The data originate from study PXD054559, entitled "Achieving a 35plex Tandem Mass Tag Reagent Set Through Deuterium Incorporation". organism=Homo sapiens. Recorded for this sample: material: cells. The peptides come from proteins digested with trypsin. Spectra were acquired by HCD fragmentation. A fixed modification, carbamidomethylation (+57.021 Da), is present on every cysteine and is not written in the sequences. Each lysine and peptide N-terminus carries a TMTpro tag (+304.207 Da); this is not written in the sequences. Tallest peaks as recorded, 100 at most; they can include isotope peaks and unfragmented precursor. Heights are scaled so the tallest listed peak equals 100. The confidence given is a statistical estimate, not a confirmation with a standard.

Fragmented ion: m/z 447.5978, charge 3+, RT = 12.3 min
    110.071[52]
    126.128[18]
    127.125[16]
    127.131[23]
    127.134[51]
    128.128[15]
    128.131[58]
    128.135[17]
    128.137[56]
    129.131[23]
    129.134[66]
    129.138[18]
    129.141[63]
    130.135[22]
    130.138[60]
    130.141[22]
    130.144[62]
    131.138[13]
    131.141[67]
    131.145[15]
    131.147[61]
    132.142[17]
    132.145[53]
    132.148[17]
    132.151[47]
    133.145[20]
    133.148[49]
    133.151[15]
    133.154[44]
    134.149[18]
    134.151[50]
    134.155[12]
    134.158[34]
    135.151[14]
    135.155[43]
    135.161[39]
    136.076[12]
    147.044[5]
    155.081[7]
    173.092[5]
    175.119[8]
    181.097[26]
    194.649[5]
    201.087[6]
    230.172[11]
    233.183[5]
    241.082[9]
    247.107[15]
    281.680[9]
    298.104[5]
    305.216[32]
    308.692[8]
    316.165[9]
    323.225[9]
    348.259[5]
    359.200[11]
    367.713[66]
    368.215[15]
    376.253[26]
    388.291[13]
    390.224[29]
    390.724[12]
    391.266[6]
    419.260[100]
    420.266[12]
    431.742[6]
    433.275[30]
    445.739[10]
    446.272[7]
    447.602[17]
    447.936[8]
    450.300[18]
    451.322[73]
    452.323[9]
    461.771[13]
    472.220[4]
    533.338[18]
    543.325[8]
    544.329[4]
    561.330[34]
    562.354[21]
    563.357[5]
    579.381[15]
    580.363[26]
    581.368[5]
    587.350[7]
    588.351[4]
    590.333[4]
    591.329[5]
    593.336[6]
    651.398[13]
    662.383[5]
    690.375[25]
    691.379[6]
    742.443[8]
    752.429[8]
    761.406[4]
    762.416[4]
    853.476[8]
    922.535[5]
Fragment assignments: 126.13 [reporter ion]; 127.13 [reporter ion]; 127.13 [reporter ion]; 127.13 [reporter ion]; 128.13 [reporter ion]; 128.13 [reporter ion]; 128.14 [reporter ion]; 128.14 [reporter ion]; 129.13 [reporter ion]; 129.13 [reporter ion]; 129.14 [reporter ion]; 129.14 [reporter ion]; 130.14 [reporter ion]; 130.14 [reporter ion]; 130.14 [reporter ion]; 130.14 [reporter ion]; 131.14 [reporter ion]; 131.14 [reporter ion]; 131.15 [reporter ion]; 131.15 [reporter ion]; 132.14 [reporter ion]; 132.15 [reporter ion]; 132.15 [reporter ion]; 132.15 [reporter ion]; 133.15 [reporter ion]; 133.15 [reporter ion]; 133.15 [reporter ion]; 133.15 [reporter ion]; 134.15 [reporter ion]; 134.15 [reporter ion]; 134.16 [reporter ion]; 134.16 [reporter ion]; 135.15 [reporter ion]; 135.16 [reporter ion]; 135.16 [reporter ion]; 281.68 [y2-H2O^2]; 305.22 [intact tag]; 348.26 [a1]; 376.25 [b1]; 433.28 [b2]; 451.32 [y1]; 452.32 [y1+i]; 533.34 [a3]; 543.33 [b3-H2O]; 544.33 [b3-H2O+i]; 561.33 [b3]; 562.35 [y2-H2O]; 563.36 [y2-H2O+i]; 580.36 [y2]; 581.37 [y2+i]; 651.40 [y3]; 662.38 [a4]; 690.38 [b4]; 691.38 [b4+i]; 761.41 [b5]
Sequence: AGQEAEK (prob. 0.90)
Modified residues: only the fixed ones
Calculated monoisotopic mass: 1339.7593 Da
Error: +9.2 ppm
Matched intensity: 72%
Bonds covered: 6 of 6
Taxon: Homo sapiens